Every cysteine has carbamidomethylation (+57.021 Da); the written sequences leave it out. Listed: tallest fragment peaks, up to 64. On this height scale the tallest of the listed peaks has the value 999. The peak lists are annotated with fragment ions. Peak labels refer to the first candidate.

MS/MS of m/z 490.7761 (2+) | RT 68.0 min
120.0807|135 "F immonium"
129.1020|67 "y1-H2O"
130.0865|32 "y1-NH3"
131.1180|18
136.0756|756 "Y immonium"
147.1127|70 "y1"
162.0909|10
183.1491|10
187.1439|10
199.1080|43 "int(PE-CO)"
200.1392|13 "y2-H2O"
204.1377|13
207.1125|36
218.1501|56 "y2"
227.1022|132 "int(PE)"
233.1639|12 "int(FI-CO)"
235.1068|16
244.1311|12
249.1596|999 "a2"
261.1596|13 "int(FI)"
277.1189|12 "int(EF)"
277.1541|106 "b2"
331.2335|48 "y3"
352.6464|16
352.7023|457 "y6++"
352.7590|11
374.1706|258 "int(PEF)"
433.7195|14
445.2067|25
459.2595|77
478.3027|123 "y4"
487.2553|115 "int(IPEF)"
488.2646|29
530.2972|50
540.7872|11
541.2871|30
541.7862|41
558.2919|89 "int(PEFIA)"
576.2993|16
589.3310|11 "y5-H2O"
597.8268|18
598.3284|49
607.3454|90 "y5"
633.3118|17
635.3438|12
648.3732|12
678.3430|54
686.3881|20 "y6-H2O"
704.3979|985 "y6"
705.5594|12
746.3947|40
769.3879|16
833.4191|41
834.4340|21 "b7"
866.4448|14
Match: YIPEFIAK
Certainty: 0.99
Monoisotopic mass: 979.5379 Da
Precursor mass error: -0.2 ppm
Matched intensity: 86%
Bond coverage: 6 of 7
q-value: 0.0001
Protein: Uncharacterized protein (DWX27_04365, A0A412PGV5)
Position in protein: 103-110
Precursor neutral mass: 979.538 Da

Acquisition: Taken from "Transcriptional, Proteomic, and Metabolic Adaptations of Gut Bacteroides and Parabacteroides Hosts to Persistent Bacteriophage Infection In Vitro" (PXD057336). Digestion was done with trypsin. Data were collected with HCD fragmentation on Orbitrap Exploris 480.